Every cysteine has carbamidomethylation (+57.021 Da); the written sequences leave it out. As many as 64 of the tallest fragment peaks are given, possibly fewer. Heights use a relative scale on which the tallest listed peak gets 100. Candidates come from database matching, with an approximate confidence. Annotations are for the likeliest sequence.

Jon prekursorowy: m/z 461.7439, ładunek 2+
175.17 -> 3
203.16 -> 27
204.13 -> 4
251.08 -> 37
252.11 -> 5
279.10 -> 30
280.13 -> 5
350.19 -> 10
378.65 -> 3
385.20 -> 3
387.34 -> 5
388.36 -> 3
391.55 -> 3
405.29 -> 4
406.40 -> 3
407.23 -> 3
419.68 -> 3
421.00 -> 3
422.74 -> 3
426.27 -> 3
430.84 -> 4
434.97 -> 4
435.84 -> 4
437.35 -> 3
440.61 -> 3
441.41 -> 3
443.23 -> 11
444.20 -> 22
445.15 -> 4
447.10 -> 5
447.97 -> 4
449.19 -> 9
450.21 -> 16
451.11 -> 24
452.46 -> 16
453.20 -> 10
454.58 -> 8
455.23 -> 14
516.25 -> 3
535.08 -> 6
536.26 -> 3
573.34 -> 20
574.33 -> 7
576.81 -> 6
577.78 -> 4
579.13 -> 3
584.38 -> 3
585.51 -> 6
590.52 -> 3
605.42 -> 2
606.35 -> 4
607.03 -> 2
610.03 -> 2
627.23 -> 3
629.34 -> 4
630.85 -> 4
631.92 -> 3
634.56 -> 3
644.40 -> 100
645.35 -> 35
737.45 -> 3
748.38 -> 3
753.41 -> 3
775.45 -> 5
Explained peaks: 175.17 y1 | 387.34 y3 | 516.25 y4 | 573.34 y5 | 644.40 y6 | 775.45 y7 | 279.10 b2 | 350.19 b3 | 407.23 b4 | 536.26 b5 | 748.38 b7 | 251.08 a2 | 574.33 y5 isotope | 645.35 y6 isotope
Best match: FMAGEIVR
Est. probability: 0.99
Modifications: none | Molecular formula: C41H67N11O11S | Calculated mass: 921.4742 Da | Explained intensity: 47% | Bond coverage: 6 of 7 | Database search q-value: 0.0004 | Source protein: Uncharacterized protein (CHLRE_14g618150v5, A0A2K3CXT7) | Species: Chlamydomonas reinhardtii | Order taken from the database: I6-V7

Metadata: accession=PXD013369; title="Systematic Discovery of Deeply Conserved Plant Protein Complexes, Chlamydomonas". This one is from Chlamydomonas reinhardtii. The protein sample was treated with trypsin for digestion. Fragment tolerance: 0.5 m/z.